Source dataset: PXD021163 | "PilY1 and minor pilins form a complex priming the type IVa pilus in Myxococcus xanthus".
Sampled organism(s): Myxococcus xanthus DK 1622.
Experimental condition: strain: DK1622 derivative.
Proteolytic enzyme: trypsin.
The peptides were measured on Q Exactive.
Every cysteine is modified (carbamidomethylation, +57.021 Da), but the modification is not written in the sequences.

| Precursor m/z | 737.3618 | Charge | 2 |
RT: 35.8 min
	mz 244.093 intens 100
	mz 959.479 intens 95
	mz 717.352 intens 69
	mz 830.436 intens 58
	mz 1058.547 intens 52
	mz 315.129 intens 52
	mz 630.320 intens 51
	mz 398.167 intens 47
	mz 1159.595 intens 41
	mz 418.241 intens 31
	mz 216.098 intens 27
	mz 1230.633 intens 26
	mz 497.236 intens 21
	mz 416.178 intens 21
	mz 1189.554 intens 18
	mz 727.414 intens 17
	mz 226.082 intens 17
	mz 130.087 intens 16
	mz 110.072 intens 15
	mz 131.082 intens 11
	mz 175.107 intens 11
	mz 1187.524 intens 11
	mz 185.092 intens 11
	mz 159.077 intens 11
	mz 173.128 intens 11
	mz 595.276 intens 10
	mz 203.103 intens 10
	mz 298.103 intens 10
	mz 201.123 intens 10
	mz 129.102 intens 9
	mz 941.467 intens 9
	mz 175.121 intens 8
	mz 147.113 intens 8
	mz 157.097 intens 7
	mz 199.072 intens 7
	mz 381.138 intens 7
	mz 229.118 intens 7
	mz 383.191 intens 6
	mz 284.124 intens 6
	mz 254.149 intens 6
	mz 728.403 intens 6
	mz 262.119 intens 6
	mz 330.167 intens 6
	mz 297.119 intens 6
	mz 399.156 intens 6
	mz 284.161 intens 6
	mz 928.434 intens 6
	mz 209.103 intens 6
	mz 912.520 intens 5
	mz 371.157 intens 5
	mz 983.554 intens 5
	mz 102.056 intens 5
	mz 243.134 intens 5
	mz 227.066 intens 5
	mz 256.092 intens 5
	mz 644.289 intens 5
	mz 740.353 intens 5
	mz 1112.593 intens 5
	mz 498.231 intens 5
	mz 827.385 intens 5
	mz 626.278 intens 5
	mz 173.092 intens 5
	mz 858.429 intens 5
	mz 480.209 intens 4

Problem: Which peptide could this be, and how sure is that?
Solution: NEATVELSPDAATR (99%)

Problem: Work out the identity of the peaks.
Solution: {"E immonium": 102.056, "int SP-CO": 157.097, "int AT": 173.092, "int TV-CO": 173.128, "y(1)": 175.121, "int SP": 185.092, "int TV": 201.123, "a(2)": 216.098, "b(2)-H2O": 226.082, "b(2)-NH3": 227.066, "int VE": 229.118, "int EL": 243.134, "b(2)": 244.093, "int PDA": 284.124, "b(3)-H2O": 297.119, "b(3)-NH3": 298.103, "b(3)": 315.129, "int TVE": 330.167, "int SPDA": 371.157, "b(4)-H2O": 398.167, "b(4)": 416.178, "y(4)": 418.241, "b(5)-H2O": 497.236, "b(6)-H2O": 626.278, "y(6)": 630.320, "b(6)": 644.289, "y(7)": 717.352, "b(7)-NH3": 740.353, "b(8)-NH3": 827.385, "y(8)": 830.436, "y(9)": 959.479, "y(10)": 1058.547, "y(11)": 1159.595, "y(12)": 1230.633}

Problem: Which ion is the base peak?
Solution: Ion b(2) is the peak at m/z 244.093: the first 2 residues (NE), charge 1+.

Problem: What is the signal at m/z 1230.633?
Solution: m/z 1230.633 is labelled y(12), which refers to the last 12 residues (ATVELSPDAATR), charge 1+.

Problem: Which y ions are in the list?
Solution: y1, y4, y6, y7, y8, y9, y10, y11 and y12.

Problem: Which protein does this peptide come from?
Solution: Histidine ammonia-lyase (hutH, Q1D6R1), residues 24 to 37.